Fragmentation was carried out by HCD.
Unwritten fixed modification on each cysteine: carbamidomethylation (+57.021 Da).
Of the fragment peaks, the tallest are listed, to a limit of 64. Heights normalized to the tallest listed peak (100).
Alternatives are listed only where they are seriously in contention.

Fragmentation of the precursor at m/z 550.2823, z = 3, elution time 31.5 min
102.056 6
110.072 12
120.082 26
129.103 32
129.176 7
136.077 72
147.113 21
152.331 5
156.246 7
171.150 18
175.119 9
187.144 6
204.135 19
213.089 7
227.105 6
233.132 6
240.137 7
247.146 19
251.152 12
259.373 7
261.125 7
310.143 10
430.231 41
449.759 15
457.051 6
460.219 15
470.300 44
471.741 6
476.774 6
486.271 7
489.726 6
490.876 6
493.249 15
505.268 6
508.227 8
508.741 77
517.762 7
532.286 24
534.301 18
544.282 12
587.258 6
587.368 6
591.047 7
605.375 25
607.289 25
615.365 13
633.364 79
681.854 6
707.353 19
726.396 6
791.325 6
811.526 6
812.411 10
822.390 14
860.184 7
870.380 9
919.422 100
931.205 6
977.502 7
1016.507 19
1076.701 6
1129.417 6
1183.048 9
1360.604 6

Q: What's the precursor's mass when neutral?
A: Applying (m/z − 1.00728) × 3 yields 1647.825 Da.

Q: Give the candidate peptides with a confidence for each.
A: KELVYPPDYNPEGK
Chance of being right: 0.90

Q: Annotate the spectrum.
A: 147.113 y1; 204.135 y2; 430.231 y4; 544.282 y5; 919.422 y8; 460.219 y8^2; 508.741 y9^2; 470.300 b4; 633.364 b5; 129.103 y1-18; 240.137 b2-18; 213.089 internal PD; 227.105 internal PE; 233.132 internal YP-28; 261.125 internal YP; 310.143 internal PPD; 505.268 internal ELVY; 102.056 Imm-E; 136.077 Imm-Y

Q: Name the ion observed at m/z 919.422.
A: The peak at m/z 919.422 belongs to y8, i.e. the last 8 residues (PDYNPEGK), charge 1+.